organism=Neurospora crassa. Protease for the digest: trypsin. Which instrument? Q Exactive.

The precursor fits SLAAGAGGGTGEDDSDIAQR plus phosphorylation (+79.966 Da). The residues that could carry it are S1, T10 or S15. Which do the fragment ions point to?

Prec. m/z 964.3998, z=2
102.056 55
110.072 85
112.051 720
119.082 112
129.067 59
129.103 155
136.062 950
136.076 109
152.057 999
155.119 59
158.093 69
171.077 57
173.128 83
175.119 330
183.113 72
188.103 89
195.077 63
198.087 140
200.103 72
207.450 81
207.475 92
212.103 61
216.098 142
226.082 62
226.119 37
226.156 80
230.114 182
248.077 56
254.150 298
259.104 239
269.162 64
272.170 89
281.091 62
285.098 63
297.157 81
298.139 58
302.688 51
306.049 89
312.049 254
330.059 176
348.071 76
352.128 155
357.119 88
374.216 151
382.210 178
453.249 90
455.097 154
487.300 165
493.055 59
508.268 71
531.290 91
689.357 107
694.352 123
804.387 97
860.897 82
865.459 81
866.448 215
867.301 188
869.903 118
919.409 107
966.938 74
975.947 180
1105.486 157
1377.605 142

The modified residue is S1: S[+79.9663]LAAGAGGGTGEDDSDIAQR. Localization to S1 is in line with b2 at 281.091, b3 at 352.128 and y14 at 1377.605; localization to T10 is not. Fits S1, not S15: b3 at 352.128, y10 at 1105.486 and y14 at 1377.605.

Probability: 90%
Fragment matches: 175.12 = y1; 254.15 = b3-H3PO4; 382.21 = b5-H3PO4; 487.30 = y4; 1105.49 = y10; 352.13 = b3; 374.22 = y3; 1377.61 = y14; 216.10 = GGT internal; 198.09 = GGT-H2O internal; 689.36 = y6; 919.41 = y8; 804.39 = y7; 453.25 = b6-H3PO4; 200.10 = AAG internal; 183.11 = b2-H3PO4; 158.09 = y1-NH3; 281.09 = b2; 102.06 = imm E